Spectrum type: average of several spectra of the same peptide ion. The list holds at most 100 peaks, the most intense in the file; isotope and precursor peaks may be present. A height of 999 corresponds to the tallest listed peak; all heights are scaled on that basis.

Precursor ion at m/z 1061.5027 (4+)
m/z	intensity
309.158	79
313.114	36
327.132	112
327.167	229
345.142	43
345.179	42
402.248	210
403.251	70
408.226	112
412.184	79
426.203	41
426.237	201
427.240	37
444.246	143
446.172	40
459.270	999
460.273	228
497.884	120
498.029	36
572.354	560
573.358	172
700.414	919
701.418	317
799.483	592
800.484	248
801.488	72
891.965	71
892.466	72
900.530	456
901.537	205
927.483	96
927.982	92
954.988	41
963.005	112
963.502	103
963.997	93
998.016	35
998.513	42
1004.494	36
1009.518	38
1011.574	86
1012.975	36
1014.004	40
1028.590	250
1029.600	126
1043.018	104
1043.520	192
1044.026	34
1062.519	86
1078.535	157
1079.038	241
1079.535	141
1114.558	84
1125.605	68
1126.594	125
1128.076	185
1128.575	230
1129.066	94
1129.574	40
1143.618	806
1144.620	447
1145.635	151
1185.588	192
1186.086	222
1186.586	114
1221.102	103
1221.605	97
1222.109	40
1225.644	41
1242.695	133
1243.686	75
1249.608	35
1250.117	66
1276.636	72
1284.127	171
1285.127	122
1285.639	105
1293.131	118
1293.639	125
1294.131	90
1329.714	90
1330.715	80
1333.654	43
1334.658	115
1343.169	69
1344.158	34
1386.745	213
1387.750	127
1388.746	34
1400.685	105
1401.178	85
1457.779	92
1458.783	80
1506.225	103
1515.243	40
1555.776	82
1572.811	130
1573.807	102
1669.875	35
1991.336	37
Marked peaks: y3 +QVR = 402.248; y4 +G = 459.270; y5 +L = 572.354; y6 +Q = 700.414; y7 +V = 799.483; y8 +T = 900.530; y9 +Q = 1028.590; y10 +D = 1143.618; y11 +V = 1242.695; y12 +S = 1329.714; y13 +G = 1386.745; y14 +A = 1457.779; y15 +D = 1572.811; y10-H2O = 1125.605; y10-NH3 = 1126.594; y15-NH3 = 1555.776; y20-H2O²⁺ = 1014.004; internal DQT-H2O = 327.132; internal DQT = 345.142; internal C[Carbamidomethyl]AVD = 446.172; y3 isotope = 403.251; y4 isotope = 460.273; y5 isotope = 573.358; y6 isotope = 701.418; y7 isotope = 800.484; y7 2nd isotope = 801.488; y8 isotope = 901.537; y9 isotope = 1029.600; y10 isotope = 1144.620; y10 2nd isotope = 1145.635; y11 isotope = 1243.686; y12 isotope = 1330.715; y13 isotope = 1387.750; y13 2nd isotope = 1388.746; y14 isotope = 1458.783; y15 isotope = 1573.807
Top candidate: ALAAAT[Phospho]TVN[Deamidated]GGT[Phospho]VHFKGEVVNAAC[Carbamidomethyl]AVDAGSVDQTVQLGQVR
Match confidence: speculative, 30%
Alternative assignments: ALAAATT[Phospho]VN[Deamidated]GGT[Phospho]VHFKGEVVNAAC[Carbamidomethyl]AVDAGSVDQTVQLGQVR, speculative, 25%; ALAAAT[Phospho]T[Phospho]VN[Deamidated]GGTVHFKGEVVNAAC[Carbamidomethyl]AVDAGSVDQTVQLGQVR, speculative, 25%
Too few site-determining ions to place the modification firmly.
Taxon: Escherichia coli

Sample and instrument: The analysed material came from Escherichia coli. Frag. method: HCD.